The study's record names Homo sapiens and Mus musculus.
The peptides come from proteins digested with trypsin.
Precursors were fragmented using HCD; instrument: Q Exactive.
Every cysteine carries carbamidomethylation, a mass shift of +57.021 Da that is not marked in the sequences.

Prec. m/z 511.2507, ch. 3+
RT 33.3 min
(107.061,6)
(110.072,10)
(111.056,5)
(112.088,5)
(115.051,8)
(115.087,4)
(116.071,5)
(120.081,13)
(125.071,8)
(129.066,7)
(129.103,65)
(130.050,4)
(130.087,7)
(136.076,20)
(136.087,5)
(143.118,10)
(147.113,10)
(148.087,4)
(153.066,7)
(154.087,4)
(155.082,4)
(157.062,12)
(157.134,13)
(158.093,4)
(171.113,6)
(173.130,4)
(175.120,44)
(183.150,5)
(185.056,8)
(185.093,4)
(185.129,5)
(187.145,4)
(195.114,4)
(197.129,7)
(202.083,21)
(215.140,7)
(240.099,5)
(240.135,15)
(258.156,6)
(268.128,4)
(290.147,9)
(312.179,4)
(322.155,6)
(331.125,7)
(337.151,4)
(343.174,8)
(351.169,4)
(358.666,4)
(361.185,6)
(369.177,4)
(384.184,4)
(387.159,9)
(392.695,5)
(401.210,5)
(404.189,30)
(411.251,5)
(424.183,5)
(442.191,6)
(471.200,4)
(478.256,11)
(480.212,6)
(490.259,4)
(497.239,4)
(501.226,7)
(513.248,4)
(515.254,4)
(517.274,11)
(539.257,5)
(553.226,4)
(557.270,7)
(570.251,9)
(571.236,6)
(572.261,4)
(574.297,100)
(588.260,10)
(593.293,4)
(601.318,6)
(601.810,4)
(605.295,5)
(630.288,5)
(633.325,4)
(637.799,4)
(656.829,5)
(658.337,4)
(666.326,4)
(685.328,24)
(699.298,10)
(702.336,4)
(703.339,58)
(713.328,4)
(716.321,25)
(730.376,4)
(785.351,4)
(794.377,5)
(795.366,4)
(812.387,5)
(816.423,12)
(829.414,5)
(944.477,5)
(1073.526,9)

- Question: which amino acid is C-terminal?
  Arginine, i.e. R.

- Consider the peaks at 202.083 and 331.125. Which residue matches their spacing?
  The two peaks differ by 129.042; this matches glutamate (E), residue mass 129.043.

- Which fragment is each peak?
  175.120 (y1 +R); 290.147 (y2 +D); 404.189 (y3 +N); 517.274 (y4 +L); 574.297 (y5 +G); 703.339 (y6 +Q[Deamidated]); 816.423 (y7 +L); 944.477 (y8 +Q); 1073.526 (y9 +E); 601.318 (y10 2+ +K); 401.210 (y10 3+); 202.083 (b2 +SN); 331.125 (b3 +E); 588.260 (b5 +KE); 716.321 (b6 +Q); 358.666 (b6 2+); 829.414 (b7 +L); 158.093 (y1-NH3); 387.159 (y3-NH3); 557.270 (y5-NH3); 685.328 (y6-H2O); 656.829 (y11-H2O 2+); 185.056 (b2-NH3); 442.191 (b4-NH3); 570.251 (b5-H2O); 571.236 (b5-NH3); 699.298 (b6-NH3); 812.387 (b7-NH3); 143.118 (internal GL-CO); 171.113 (internal GL); 112.088 (imm(R-NH3))

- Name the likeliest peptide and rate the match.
  SNEKEQLQ[Deamidated]GLNDR (very high)